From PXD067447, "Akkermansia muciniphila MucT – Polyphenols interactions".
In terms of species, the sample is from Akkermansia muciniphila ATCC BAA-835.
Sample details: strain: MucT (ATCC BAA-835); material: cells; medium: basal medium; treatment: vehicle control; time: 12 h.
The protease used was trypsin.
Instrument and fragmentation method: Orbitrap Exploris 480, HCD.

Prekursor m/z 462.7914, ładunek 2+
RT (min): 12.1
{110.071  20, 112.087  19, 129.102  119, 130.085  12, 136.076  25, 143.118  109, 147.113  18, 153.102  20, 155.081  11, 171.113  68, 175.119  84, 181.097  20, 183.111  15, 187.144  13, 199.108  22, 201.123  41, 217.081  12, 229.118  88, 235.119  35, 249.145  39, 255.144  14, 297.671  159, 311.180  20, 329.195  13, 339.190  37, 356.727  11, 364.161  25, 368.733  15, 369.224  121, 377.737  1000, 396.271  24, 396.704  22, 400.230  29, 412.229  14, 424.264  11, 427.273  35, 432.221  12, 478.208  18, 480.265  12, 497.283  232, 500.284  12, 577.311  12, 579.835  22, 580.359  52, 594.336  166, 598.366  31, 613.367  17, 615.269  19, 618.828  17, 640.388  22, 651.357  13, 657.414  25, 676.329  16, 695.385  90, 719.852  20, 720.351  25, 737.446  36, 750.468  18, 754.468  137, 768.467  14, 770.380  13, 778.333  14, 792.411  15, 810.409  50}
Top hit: AVPGGVLRR, fairly high
PTMs: none
Precursor error: +1.9 ppm
Cleavages seen: 4 of 8
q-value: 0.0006
Species: Akkermansia muciniphila
Precursor neutral mass: 923.568 Da
Interpreted peaks:
  112.087 R-NH3 immonium
  143.118 a2
  153.102 b2-H2O
  155.081 internal PG
  171.113 b2
  175.119 y1
  369.224 y7-NH3++
  377.737 y7++
  427.273 y8++
  580.359 internal PGGVLR
  640.388 y6-NH3
  657.414 y6
  737.446 y7-NH3
  750.468 b8
  754.468 y7
Probable co-eluting peptide: LDTPPAGPR, charge 2, m/z 462.25; its peaks: b2 229.118, y3 329.195, y4 400.230, y5 497.283, y6 594.336, y7 695.385, y8 810.409